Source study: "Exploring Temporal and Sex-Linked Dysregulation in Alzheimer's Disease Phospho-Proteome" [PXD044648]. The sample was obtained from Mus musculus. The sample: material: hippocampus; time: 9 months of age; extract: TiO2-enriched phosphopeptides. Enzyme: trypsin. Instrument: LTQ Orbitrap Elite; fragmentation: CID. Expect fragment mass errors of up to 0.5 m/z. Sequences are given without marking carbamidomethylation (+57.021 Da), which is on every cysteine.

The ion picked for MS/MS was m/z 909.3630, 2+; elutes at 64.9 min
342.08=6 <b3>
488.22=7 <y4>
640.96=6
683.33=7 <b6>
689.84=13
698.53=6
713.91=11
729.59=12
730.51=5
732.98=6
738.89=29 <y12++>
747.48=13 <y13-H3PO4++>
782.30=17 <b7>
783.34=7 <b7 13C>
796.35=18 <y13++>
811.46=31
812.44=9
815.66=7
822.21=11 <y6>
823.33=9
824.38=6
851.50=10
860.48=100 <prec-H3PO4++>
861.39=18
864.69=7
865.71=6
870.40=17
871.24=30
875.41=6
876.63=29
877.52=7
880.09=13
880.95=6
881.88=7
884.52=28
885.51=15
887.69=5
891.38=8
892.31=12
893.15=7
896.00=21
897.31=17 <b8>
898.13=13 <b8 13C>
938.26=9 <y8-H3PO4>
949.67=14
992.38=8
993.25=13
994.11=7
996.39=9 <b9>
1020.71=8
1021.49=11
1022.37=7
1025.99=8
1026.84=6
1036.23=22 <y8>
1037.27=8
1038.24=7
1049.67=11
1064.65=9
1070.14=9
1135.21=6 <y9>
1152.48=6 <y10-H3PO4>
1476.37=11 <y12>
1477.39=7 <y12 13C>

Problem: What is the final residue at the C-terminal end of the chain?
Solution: K, that is, lysine.

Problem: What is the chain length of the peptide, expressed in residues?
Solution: Peptide length = 15 residues.

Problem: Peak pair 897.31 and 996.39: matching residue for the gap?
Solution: Difference 99.08, in line with valine (V) (residue mass 99.07).

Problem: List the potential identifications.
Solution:
1. LLDPEDVDVS(+79.97)S(+79.97)PDEK | 99%

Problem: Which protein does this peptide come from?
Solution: Dystonin (Dst, Q91ZU6), residues 227 to 241.

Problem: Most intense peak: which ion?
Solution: The peak at m/z 860.48 is the ion prec-H3PO4++, which here means the whole peptide after loss of phosphoric acid.